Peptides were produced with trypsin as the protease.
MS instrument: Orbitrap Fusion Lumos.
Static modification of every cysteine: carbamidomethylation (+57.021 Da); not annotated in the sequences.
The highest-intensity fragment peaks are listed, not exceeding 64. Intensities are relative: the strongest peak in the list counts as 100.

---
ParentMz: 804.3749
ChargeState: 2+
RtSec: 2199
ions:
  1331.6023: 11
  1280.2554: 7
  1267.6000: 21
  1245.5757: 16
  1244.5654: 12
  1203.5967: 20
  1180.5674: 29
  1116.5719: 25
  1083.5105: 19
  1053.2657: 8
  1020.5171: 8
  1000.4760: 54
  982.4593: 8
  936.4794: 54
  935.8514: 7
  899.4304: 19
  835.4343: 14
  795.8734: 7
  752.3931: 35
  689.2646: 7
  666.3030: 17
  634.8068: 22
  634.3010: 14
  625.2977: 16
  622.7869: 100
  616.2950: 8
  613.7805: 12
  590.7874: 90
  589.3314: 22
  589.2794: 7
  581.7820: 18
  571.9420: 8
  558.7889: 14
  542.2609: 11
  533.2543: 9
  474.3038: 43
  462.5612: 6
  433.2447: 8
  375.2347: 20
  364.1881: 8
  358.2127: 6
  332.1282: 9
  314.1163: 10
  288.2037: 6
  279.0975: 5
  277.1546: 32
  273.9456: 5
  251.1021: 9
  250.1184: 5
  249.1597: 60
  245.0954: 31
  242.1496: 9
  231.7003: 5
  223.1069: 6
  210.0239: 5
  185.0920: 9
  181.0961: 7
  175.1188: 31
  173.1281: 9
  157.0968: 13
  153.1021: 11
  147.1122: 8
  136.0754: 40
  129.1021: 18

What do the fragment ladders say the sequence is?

Since the precursor at m/z 804.3749 has charge 2+, its neutral mass is 1606.735 Da.

For the y series, read from the C-terminus and start from water plus a proton (19.018):
y1 175.1188: +156.1010 = R
y2 288.2037: +113.0849 = L/I
y3 375.2347: +87.0310 = S
y4 474.3038: +99.0691 = V
y5 589.3314: +115.0276 = D
y6 752.3931: +163.0617 = Y
y7 899.4304: +147.0373 = M(+15.99)
y8 1000.4760: +101.0456 = T
y10 1244.5654: +244.0894 = maybe D + E, or M(+15.99) + P; order not shown
y11 1331.6023: +87.0369 = S
Mass difference, last y ion to MH+: 276.14 = maybe L/I + Y; order not shown

Stepping through the b ions from the N-terminus, beginning from a proton (1.007):
b2 277.1546: +276.1473 = maybe L/I + Y; order not shown
b3 364.1881: +87.0335 = S

From these steps alone: [276.1473]S[244.0894]TM[Oxidation]YDVSLR. Any L could be I.

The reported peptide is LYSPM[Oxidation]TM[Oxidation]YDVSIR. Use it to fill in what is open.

276.1473 Da is LY, whose residues add up to 276.147.
244.0894 Da is PM[Oxidation], whose residues add up to 244.088.
The whole peptide comes to 1606.737 Da, against 1606.735 measured.

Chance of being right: 0.99
Assignments: 136.08 = imm Y; 157.10 = internal SP-CO; 175.12 = y1; 185.09 = internal SP; 223.11 = internal YS-CO; 245.10 = internal PM[Oxidation]; 249.16 = a2; 251.10 = internal YS; 277.15 = b2; 279.10 = internal YD; 288.20 = y2; 314.12 = internal SPM[Oxidation]-H2O; 332.13 = internal SPM[Oxidation]; 358.21 = y3-NH3; 364.19 = b3; 375.23 = y3; 474.30 = y4; 589.33 = y5; 590.79 = y10-CH4SO++; 613.78 = y10-H2O++; 622.79 = y10++; 634.30 = y11-CH4SO++; 666.30 = y11++; 752.39 = y6; 835.43 = y7-CH4SO; 899.43 = y7; 936.48 = y8-CH4SO; 982.46 = y8-H2O; 1000.48 = y8; 1083.51 = y9-CH4SO; 1180.57 = y10-CH4SO; 1244.57 = y10; 1245.58 = y10 isotope; 1267.60 = y11-CH4SO; 1331.60 = y11